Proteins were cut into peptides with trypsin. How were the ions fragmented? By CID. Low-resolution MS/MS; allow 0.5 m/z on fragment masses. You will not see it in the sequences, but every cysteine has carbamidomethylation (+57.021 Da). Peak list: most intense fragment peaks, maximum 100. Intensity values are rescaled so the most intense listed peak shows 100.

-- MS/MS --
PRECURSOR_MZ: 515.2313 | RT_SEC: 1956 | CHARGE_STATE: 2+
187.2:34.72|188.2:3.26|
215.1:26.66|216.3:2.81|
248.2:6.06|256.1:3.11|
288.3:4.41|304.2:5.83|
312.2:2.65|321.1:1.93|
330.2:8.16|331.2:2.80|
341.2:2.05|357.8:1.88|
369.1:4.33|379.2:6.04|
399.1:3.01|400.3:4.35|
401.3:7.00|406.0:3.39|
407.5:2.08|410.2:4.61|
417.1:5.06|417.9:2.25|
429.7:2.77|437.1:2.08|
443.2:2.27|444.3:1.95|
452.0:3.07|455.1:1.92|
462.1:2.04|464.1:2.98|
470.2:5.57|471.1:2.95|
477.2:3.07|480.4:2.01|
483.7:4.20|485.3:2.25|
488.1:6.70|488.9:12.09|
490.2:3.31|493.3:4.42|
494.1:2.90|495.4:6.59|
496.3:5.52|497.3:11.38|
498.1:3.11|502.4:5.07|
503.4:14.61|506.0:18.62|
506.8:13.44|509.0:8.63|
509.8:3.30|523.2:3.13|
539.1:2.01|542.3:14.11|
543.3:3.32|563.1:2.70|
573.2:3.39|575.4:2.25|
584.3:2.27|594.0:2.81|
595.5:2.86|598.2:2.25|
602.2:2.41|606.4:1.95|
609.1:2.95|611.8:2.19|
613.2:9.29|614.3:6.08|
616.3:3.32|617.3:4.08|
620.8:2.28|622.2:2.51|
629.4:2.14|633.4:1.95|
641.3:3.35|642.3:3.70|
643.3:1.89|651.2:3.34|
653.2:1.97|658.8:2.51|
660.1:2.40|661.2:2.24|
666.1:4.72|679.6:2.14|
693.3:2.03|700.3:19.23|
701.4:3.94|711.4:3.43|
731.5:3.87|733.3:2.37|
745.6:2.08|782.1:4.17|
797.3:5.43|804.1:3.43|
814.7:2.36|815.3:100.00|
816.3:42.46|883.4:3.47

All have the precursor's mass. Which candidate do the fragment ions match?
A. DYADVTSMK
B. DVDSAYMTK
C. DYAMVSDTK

B
The b and y ions that match come to 1 for A, 13 for B and 3 for C.

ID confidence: high
Fragment matches: y2 (248.2) | y3 (379.2) | y4 (542.3) | y5 (613.2) | y6 (700.3) | y7 (815.3) | b2 (215.1) | b3 (330.2) | b4 (417.1) | b5 (488.1) | b6 (651.2) | b8 (883.4) | y7-H2O (797.3) | b3-H2O (312.2) | b4-H2O (399.1) | b5-H2O (470.2) | a2 (187.2) | precursor-H2O++ (506.0) | y4 iso1 (543.3) | y6 iso1 (701.4) | y7 iso1 (816.3)